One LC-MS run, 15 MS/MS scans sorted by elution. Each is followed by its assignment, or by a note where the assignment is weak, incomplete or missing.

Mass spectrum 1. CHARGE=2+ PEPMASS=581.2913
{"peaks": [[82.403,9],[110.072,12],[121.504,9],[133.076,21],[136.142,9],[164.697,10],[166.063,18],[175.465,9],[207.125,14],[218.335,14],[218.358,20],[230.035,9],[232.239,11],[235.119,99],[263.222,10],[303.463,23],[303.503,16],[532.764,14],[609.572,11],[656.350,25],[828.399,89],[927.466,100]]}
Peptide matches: {"PHVGDSASVHR": 0.90}
PTMs: none | Theoretical neutral mass: 1160.5687 Da | Intensity explained: 64% | Protein's organism: Drosophila melanogaster | Precursor neutral mass: 1160.568 Da
Ion assignments: 110.072 -> imm(H), 207.125 -> a2, 235.119 -> b2, 532.764 -> y10++, 656.350 -> y6, 828.399 -> y8, 927.466 -> y9

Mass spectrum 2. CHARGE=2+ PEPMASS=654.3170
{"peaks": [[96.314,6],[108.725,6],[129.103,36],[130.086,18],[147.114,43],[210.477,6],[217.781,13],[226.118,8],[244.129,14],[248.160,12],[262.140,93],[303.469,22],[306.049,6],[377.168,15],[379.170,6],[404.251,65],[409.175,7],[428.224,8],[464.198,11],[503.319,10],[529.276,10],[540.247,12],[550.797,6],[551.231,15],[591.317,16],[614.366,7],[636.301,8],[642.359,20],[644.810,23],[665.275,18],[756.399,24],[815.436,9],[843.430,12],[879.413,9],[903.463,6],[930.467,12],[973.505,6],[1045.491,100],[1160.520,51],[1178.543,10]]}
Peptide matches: {"VGRDTINSSDDK isolated at M+1": 0.99}
PTMs: none | Theoretical neutral mass: 1305.6161 Da | Intensity explained: 70% | Protein's organism: Drosophila melanogaster | Precursor neutral mass: 1306.619 Da (M+1 peak)
Ion assignments: 129.103 -> a2, 130.086 -> y1-NH3, 147.114 -> y1, 244.129 -> y2-H2O, 262.140 -> y2, 377.168 -> y3, 428.224 -> b4, 464.198 -> y4, 529.276 -> b5, 551.231 -> y5, 614.366 -> a6, 642.359 -> b6, 644.810 -> precursor-H2O++, 665.275 -> y6, 756.399 -> b7, 815.436 -> a8, 843.430 -> b8, 879.413 -> y8, 930.467 -> b9, 1045.491 -> b10, 1160.520 -> b11

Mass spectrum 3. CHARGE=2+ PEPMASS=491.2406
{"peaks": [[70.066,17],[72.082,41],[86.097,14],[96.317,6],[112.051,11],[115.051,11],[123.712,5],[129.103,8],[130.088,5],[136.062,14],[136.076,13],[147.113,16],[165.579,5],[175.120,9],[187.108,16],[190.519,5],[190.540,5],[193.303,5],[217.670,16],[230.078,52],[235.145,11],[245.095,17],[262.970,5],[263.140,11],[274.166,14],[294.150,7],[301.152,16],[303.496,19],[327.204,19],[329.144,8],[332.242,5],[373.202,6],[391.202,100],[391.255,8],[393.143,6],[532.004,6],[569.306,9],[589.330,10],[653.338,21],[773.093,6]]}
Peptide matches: {"GGDVYVPM(ox)K": 0.99}
PTMs: oxidation on M8 | Theoretical neutral mass: 980.4637 Da | Intensity explained: 64% | Protein's organism: Drosophila melanogaster | Precursor neutral mass: 980.467 Da
Ion assignments: 70.066 -> imm(P), 72.082 -> imm(V), 115.051 -> b2, 129.103 -> y1-H2O, 130.088 -> y1-NH3, 136.076 -> imm(Y), 147.113 -> y1, 230.078 -> b3, 235.145 -> int(VY-CO), 245.095 -> int(PM(ox)), 263.140 -> int(VY), 294.150 -> y2, 301.152 -> a4, 327.204 -> y3-CH4SO, 329.144 -> b4, 391.202 -> y3, 653.338 -> y5

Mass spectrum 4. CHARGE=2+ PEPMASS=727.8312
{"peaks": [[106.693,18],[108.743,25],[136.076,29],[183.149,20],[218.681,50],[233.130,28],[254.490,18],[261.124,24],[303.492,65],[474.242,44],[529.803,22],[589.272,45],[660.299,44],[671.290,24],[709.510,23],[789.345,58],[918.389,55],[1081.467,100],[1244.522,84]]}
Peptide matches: {"LPYYEEAN(deam)GNGAR": 0.98}
PTMs: deamidation on N8 | Theoretical neutral mass: 1453.6474 Da | Intensity explained: 72% | Protein's organism: Drosophila melanogaster | Precursor neutral mass: 1453.648 Da
Ion assignments: 136.076 -> imm(Y), 183.149 -> a2, 233.130 -> int(PY-CO), 261.124 -> int(PY), 474.242 -> y5, 589.272 -> y6, 660.299 -> y7, 671.290 -> y12++, 789.345 -> y8, 918.389 -> y9, 1081.467 -> y10, 1244.522 -> y11

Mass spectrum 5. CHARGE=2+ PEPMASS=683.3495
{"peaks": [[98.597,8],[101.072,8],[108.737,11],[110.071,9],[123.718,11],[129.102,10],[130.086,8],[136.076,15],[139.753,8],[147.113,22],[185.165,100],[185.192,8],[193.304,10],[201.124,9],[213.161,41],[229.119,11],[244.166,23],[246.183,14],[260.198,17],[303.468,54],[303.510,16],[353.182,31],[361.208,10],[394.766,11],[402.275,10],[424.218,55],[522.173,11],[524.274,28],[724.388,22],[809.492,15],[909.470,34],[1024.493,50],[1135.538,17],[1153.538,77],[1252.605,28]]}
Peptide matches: {"IVEN(deam)GQTVYDVK": 0.99}
PTMs: deamidation on N4 | Theoretical neutral mass: 1364.6824 Da | Intensity explained: 62% | Precursor neutral mass: 1364.684 Da
Ion assignments: 101.072 -> imm(Q), 129.102 -> y1-H2O, 130.086 -> y1-NH3, 136.076 -> imm(Y), 147.113 -> y1, 185.165 -> a2, 201.124 -> int(TV), 213.161 -> b2, 229.119 -> int(VE), 246.183 -> y2, 361.208 -> y3, 524.274 -> y4, 724.388 -> y6, 909.470 -> y8, 1024.493 -> y9, 1135.538 -> y10-H2O, 1153.538 -> y10, 1252.605 -> y11

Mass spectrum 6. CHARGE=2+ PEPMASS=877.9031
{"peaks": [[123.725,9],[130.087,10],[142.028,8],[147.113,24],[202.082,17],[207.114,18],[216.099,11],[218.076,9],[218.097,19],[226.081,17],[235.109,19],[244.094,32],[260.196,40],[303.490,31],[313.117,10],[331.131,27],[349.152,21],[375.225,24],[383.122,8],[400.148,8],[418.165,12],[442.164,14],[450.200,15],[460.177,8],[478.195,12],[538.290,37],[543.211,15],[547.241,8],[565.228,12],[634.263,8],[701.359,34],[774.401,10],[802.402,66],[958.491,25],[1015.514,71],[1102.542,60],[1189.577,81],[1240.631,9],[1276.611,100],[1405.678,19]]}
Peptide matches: {"FSNESSSGGVTYYDIK isolated at M+1": 0.99}
PTMs: none | Theoretical neutral mass: 1752.7843 Da | Intensity explained: 79% | Protein's organism: Drosophila melanogaster | Precursor neutral mass: 1753.792 Da (M+1 peak)
Ion assignments: 130.087 -> y1-NH3, 147.113 -> y1, 202.082 -> int(SN), 207.114 -> a2, 216.099 -> int(NE-CO), 226.081 -> int(NE-H2O), 235.109 -> b2, 244.094 -> int(NE), 260.196 -> y2, 349.152 -> b3, 375.225 -> y3, 442.164 -> int(YYD), 450.200 -> a4, 478.195 -> b4, 538.290 -> y4, 543.211 -> int(TYYD), 565.228 -> b5, 701.359 -> y5, 802.402 -> y6, 958.491 -> y8, 1015.514 -> y9, 1102.542 -> y10, 1189.577 -> y11, 1276.611 -> y12

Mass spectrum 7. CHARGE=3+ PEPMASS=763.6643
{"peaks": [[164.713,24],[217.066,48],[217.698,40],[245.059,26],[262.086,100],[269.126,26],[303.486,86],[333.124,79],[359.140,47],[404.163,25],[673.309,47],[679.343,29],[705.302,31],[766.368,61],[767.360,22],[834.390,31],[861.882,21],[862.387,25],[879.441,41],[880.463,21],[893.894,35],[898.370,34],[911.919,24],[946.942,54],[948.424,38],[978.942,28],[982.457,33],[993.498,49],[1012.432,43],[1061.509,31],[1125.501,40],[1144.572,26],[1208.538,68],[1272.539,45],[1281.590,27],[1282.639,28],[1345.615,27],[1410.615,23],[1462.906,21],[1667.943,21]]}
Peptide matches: {"M[+15.9949]NAAVDYVHMLNATM[+31.9898]C[+58.0055]AATR": 0.30, "M[+15.9949]NAAVDYVHM[+31.9898]LNATMC[+58.0055]AATR": 0.10}
Precursor neutral mass: 2287.971 Da
Ion assignments (best match): 245.059 -> b2-NH3, 262.086 -> b2, 269.126 -> b3-CH4SO, 333.124 -> b3, 404.163 -> b4, 705.302 -> y12++, 862.387 -> b8-H2O, 893.894 -> y15++, 978.942 -> y17++, 1272.539 -> y11

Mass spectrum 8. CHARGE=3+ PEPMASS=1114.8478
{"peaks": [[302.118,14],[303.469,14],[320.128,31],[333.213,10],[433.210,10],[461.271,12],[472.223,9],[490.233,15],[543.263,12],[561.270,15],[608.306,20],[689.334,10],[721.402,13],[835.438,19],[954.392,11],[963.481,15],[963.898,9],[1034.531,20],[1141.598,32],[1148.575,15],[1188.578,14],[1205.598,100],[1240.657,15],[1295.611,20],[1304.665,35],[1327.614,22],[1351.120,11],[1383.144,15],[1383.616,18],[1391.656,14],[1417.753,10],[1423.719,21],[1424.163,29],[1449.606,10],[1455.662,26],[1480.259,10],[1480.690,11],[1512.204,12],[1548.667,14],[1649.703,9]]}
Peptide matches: {"ATM(ox)LGAQGSDEDREATEM(diox)LVGNAQNLMQSVK": 0.25, "ATM(ox)LGAQGSDEDREATEMLVGNAQNLM(diox)QSVK": 0.10}
Precursor neutral mass: 3341.522 Da
Ion assignments (best match): 302.118 -> b3-H2O, 320.128 -> b3, 333.213 -> y3, 433.210 -> b4, 461.271 -> y4, 472.223 -> b5-H2O, 490.233 -> b5, 543.263 -> b6-H2O, 561.270 -> b6, 689.334 -> b7, 1327.614 -> y24++, 1455.662 -> y27++, 1512.204 -> y28++, 1548.667 -> b15, 1649.703 -> b16

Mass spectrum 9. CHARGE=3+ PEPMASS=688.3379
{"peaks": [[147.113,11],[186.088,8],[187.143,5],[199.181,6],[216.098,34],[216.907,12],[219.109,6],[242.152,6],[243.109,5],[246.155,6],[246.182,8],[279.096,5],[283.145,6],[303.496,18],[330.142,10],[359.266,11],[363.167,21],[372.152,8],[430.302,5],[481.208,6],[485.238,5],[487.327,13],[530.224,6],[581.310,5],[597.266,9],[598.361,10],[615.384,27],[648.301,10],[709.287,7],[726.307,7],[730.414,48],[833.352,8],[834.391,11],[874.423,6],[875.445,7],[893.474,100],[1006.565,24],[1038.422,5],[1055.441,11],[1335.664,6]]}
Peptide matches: {"TNFYAESGGQIYDQGALVK isolated at M+2": 0.99}
PTMs: none | Theoretical neutral mass: 2059.9851 Da | Intensity explained: 76% | Precursor neutral mass: 2061.992 Da (M+2 peak)
Ion assignments: 147.113 -> y1, 186.088 -> int(GQ), 216.098 -> b2, 242.152 -> int(QI), 243.109 -> int(GGQ), 246.182 -> y2, 279.096 -> int(YD), 330.142 -> int(SGGQ), 359.266 -> y3, 363.167 -> b3, 372.152 -> int(DQGA), 430.302 -> y4, 487.327 -> y5, 597.266 -> b5, 598.361 -> y6-NH3, 615.384 -> y6, 709.287 -> b6-NH3, 726.307 -> b6, 730.414 -> y7, 893.474 -> y8, 1006.565 -> y9, 1038.422 -> b10-NH3, 1055.441 -> b10

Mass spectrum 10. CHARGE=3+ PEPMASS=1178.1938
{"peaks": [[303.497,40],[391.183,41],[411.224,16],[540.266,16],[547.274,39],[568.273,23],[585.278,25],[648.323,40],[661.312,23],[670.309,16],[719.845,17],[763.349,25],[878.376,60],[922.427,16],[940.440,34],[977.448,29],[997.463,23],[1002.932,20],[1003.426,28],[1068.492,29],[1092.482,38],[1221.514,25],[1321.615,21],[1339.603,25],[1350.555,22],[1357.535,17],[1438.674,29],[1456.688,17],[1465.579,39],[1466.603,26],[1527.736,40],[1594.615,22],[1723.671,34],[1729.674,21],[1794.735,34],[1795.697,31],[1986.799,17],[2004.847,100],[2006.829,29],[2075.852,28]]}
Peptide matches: {"APEAAGAADSVGATTSVAPIAEEDEEDVDDTGVDEK isolated at M+1": 0.99}
PTMs: none | Theoretical neutral mass: 3530.5544 Da | Intensity explained: 71% | Protein's organism: Drosophila melanogaster | Precursor neutral mass: 3531.560 Da (M+1 peak)
Ion assignments: 391.183 -> y3, 411.224 -> int(PIAE), 540.266 -> int(PIAEE), 547.274 -> y5, 568.273 -> b7, 648.323 -> y6, 763.349 -> y7, 878.376 -> y8, 922.427 -> b11-H2O, 940.440 -> b11, 977.448 -> y9, 997.463 -> b12, 1002.932 -> y18++, 1003.426 -> y18++ iso1, 1068.492 -> b13, 1092.482 -> y10, 1221.514 -> y11, 1339.603 -> b16-H2O, 1350.555 -> y12, 1438.674 -> b17-H2O, 1456.688 -> b17, 1465.579 -> y13, 1527.736 -> b18, 1594.615 -> y14, 1723.671 -> y15, 2004.847 -> y18

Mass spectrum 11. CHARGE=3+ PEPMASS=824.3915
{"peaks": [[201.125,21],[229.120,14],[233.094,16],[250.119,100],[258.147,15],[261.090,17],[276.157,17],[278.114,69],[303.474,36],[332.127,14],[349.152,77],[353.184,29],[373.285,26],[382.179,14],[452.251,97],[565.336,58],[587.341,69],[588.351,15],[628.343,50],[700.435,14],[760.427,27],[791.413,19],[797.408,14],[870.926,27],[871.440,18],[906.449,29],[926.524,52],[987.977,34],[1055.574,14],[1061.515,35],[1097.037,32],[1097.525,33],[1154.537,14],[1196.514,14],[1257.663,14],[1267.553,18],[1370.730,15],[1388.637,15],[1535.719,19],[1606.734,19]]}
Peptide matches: {"NYAFYAFGTDHQEPELPTIEK isolated at M+1": 0.99}
PTMs: none | Theoretical neutral mass: 2469.1489 Da | Intensity explained: 52% | Protein's organism: Drosophila melanogaster | Precursor neutral mass: 2470.153 Da (M+1 peak)
Ion assignments: 250.119 -> a2, 258.147 -> y2-H2O, 261.090 -> b2-NH3, 276.157 -> y2, 278.114 -> b2, 332.127 -> b3-NH3, 349.152 -> b3, 382.179 -> int(YAF), 587.341 -> y5, 700.435 -> y6, 797.408 -> y14++, 870.926 -> y15++, 906.449 -> y16++, 926.524 -> y8, 987.977 -> y17++, 1055.574 -> y9, 1061.515 -> y18++, 1097.037 -> y19++

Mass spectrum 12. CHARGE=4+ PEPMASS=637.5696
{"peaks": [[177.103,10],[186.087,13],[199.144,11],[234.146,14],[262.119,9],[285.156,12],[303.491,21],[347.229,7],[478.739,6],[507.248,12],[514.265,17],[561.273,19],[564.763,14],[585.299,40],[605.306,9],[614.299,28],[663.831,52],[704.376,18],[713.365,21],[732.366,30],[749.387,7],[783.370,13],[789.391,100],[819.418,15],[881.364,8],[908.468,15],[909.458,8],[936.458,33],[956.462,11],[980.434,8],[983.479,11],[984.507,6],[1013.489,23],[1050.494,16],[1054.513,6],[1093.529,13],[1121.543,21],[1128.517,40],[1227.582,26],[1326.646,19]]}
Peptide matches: {"DRLEAFGFNAVVVDGHDVEELSK isolated at M+1": 0.99}
PTMs: none | Theoretical neutral mass: 2545.2449 Da | Intensity explained: 86% | Protein's organism: Drosophila melanogaster | Precursor neutral mass: 2546.249 Da (M+1 peak)
Ion assignments: 186.087 -> int(NA), 199.144 -> int(VV), 234.146 -> y2, 262.119 -> int(FN), 285.156 -> int(NAV), 347.229 -> y3, 478.739 -> y8++, 507.248 -> y9++, 514.265 -> b4, 561.273 -> b10++, 564.763 -> y10++, 585.299 -> b5, 605.306 -> y5, 614.299 -> y11++, 663.831 -> y12++, 704.376 -> y6, 713.365 -> y13++, 732.366 -> b6, 789.391 -> b7, 819.418 -> y7, 908.468 -> a8, 936.458 -> b8, 956.462 -> y8, 1013.489 -> y9, 1050.494 -> b9, 1121.543 -> b10, 1128.517 -> y10, 1227.582 -> y11, 1326.646 -> y12

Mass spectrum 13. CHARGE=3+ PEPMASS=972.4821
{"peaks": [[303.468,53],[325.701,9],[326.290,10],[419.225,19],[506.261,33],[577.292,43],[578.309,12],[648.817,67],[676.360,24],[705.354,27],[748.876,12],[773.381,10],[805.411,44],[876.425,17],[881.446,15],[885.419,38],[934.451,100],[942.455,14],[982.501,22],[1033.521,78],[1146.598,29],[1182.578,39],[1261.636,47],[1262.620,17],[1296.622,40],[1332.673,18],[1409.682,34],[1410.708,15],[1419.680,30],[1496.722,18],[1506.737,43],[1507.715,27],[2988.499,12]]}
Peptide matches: {"PIASLDHFTAENLSSADLVEEVASGTNK": 0.99}
PTMs: none | Theoretical neutral mass: 2914.4196 Da | Intensity explained: 82% | Protein's organism: Drosophila melanogaster | Precursor neutral mass: 2914.424 Da
Ion assignments: 419.225 -> y4, 506.261 -> y5, 577.292 -> y6, 648.817 -> b12++, 676.360 -> y7, 705.354 -> b13++, 748.876 -> b14++, 805.411 -> y8, 876.425 -> b17-H2O++, 881.446 -> b8, 885.419 -> b17++, 934.451 -> y9, 982.501 -> b9, 1033.521 -> y10, 1146.598 -> y11, 1182.578 -> b11, 1261.636 -> y12, 1296.622 -> b12, 1332.673 -> y13, 1409.682 -> b13, 1419.680 -> y14, 1496.722 -> b14, 1506.737 -> y15

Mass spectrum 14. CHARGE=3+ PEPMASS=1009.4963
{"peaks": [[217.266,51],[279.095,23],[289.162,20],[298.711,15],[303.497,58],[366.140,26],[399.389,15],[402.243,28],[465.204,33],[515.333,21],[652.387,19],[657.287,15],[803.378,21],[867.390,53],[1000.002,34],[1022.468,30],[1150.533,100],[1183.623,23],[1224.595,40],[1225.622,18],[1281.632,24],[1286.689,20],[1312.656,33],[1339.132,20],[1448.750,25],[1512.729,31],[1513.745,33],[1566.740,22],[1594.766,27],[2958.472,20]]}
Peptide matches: {"SVYDLDTSFLESGVSLEQM(ox)QQHLLNR isolated at M+1": 0.55, "SVYDLDTSFLESGVSLEQM(ox)QQ(deam)HLLNR": 0.10, "SVYDLDTSFLESGVSLEQM(ox)Q(deam)QHLLNR": 0.10, "SVYDLDTSFLESGVSLEQ(deam)M(ox)QQHLLNR": 0.10}
Protein's organism: Drosophila melanogaster | Precursor neutral mass: 3025.467 Da (M+1 peak)
Ion assignments (best match): 289.162 -> y2, 402.243 -> y3, 465.204 -> b4, 515.333 -> y4, 652.387 -> y5, 1183.623 -> y9, 1224.595 -> y21++, 1312.656 -> y10, 1512.729 -> y12

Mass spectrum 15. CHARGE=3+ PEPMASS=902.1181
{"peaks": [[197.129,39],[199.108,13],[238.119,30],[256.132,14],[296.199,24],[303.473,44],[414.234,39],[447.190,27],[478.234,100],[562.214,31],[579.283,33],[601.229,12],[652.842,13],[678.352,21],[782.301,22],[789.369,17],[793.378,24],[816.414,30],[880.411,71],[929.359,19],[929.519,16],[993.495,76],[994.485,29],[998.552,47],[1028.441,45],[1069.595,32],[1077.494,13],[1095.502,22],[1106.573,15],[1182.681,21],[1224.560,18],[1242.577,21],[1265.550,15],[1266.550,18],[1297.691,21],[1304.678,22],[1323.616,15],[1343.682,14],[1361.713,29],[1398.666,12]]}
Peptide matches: {"ITVPGYEDGYFVGPTILSDVTPSM(ox)K isolated at M+2": 0.90}
PTMs: oxidation on M24 | Theoretical neutral mass: 2701.3197 Da | Intensity explained: 68% | Precursor neutral mass: 2703.332 Da (M+2 peak)
Ion assignments: 197.129 -> b2-H2O, 199.108 -> int(PT), 238.119 -> int(GPT-H2O), 256.132 -> int(GPT), 296.199 -> b3-H2O, 414.234 -> y4-CH4SO, 447.190 -> int(PGYE), 478.234 -> y4, 562.214 -> int(PGYED), 579.283 -> y5, 652.842 -> y12++, 678.352 -> y6, 793.378 -> y7, 816.414 -> y8-CH4SO, 880.411 -> y8, 993.495 -> y9, 1077.494 -> b10-H2O, 1095.502 -> b10, 1106.573 -> y10, 1224.560 -> b11-H2O, 1242.577 -> b11, 1304.678 -> y12, 1323.616 -> b12-H2O, 1343.682 -> y13-H2O, 1361.713 -> y13, 1398.666 -> b13

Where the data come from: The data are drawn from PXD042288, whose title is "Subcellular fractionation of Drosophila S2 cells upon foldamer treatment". The sample originates from Drosophila melanogaster. Conditions of this sample: material: cultured cells; medium: Schneider's Drosophila medium; time: 48 h. enzyme=trypsin. Peptides were fragmented with HCD and the spectra were recorded on Q Exactive HF.